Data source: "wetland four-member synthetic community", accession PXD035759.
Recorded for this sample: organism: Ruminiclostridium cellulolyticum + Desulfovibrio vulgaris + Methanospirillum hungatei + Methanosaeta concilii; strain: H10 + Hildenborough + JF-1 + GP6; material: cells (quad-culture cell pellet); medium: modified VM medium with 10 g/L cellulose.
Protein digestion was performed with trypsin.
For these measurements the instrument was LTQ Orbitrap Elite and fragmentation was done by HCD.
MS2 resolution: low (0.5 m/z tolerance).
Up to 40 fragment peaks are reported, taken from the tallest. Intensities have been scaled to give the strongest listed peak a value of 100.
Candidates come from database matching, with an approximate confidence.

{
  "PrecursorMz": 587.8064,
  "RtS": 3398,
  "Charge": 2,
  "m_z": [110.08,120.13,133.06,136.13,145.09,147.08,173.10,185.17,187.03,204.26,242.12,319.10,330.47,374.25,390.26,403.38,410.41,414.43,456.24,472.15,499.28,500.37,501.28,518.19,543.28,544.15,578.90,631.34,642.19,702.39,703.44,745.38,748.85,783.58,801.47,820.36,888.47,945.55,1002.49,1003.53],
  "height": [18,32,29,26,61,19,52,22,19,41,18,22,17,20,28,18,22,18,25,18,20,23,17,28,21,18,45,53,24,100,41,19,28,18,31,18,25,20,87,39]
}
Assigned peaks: 702.39 [y7]; 1002.49 [y11]; 145.09 [a2]; 631.34 [y6]; 173.10 [b2]; 578.90 [precursor-H2O^2]; 703.44 [y7+i]; 204.26 [y2]; 1003.53 [y11+i]; 801.47 [y8]; 518.19 [y5]; 390.26 [y4]; 888.47 [y9]; 319.10 [y3]; 543.28 [y12-H2O^2]; 374.25 [b5]; 945.55 [y10]; 147.08 [y1]; 187.03 [y2-NH3]
Suggested sequence: ATGGSVALQADGK (high)
PTMs: none; Chemical formula: C48H83N15O19; Matched intensity: 63%; Bond coverage: 11 of 12; Taxon: Ruminiclostridium cellulolyticum; Measured neutral mass: 1173.598 Da